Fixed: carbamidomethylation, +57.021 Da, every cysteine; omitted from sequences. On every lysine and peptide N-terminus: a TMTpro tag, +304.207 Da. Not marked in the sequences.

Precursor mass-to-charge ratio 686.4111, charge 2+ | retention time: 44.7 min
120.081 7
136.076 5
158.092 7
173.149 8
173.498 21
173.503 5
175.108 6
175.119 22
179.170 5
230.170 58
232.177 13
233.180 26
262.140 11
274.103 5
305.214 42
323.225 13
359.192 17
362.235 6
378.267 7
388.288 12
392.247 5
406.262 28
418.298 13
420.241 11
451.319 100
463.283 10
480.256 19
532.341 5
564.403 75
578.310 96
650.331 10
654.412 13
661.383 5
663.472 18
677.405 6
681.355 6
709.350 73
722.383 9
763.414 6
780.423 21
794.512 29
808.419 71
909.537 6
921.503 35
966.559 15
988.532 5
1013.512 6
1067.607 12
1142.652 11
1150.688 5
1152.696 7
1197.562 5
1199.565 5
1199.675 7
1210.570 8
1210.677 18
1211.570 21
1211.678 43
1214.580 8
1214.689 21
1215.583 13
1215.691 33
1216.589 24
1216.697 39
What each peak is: 451.32 (y1 +K); 564.40 (y2 +L); 663.47 (y3 +V); 794.51 (y4 +M); 909.54 (y5 +D); 966.56 (y6 +G); 406.26 (b1 +T); 463.28 (b2 +G); 578.31 (b3 +D); 709.35 (b4 +M); 808.42 (b5 +V); 921.50 (b6 +L); 378.27 (a1); 681.36 (a4); 780.42 (a5); 677.41 (prec-H2O²⁺); 305.21 (tag ion)
Top candidate: TGDMVLK
ID confidence: 99%
Mods: only the fixed ones | Calculated monoisotopic mass: 1370.8089 Da | Explained intensity: 50% | Bond coverage: 6 of 6 | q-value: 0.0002 | Protein: Vascular cell adhesion protein 1 (Vcam1, P29534) | Residues: 641-647 | Organism: Rattus norvegicus | Order taken from the database: none

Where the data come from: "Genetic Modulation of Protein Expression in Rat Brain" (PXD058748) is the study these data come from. The sample derives from Rattus norvegicus. Experimental condition: material: whole brain. The sample was digested using trypsin. Fragment spectra were generated by HCD and measured on Orbitrap Fusion.